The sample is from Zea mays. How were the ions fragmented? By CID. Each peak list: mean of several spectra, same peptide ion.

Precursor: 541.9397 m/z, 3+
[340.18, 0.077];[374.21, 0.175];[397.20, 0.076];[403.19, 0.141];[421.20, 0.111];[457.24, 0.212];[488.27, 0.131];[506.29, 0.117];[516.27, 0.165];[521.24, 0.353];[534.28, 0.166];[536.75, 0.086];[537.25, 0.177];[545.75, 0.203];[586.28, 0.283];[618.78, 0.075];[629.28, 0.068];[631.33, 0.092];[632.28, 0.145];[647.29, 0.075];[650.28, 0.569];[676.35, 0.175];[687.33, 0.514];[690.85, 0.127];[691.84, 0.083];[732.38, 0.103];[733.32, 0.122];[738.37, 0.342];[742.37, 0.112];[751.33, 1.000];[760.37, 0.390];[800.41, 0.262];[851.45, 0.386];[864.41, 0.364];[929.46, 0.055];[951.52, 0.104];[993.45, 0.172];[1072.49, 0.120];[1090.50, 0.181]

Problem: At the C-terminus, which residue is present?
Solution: Arginine (R).

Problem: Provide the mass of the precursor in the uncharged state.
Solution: 1622.797 Da, the result of (m/z minus 1.00728) times 3.

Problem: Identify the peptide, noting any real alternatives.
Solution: {"LGISYPELTEM(+15.99)QAR": "99%"}

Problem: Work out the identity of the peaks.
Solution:
751.33  y(6)
650.28  y(5)
687.33  y(6)-CH4SO
760.37  b(7)
864.41  y(7)
521.24  y(4)
586.28  y(5)-CH4SO
800.41  y(7)-CH4SO
457.24  y(4)-CH4SO
545.75  y(9)^2+
1090.50  y(9)
374.21  y(3)
993.45  y(8)
534.28  b(5)
516.27  b(5)-H2O
632.28  y(5)-H2O
733.32  y(6)-H2O
1072.49  y(9)-H2O
506.29  a(5)
421.20  int(GISY)
732.38  a(7)
631.33  b(6)
536.75  y(9)-H2O^2+
340.18  int(PEL)
929.46  y(8)-CH4SO

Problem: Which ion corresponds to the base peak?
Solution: The peak at m/z 751.33 comes from y(6), that is, the last 6 residues (TEMQAR), charge 1+.

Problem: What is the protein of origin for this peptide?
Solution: Pyruvate, phosphate dikinase 1, chloroplastic (PPDK1, P11155), residues 746 to 759; it is shared, with other genes numbering 1.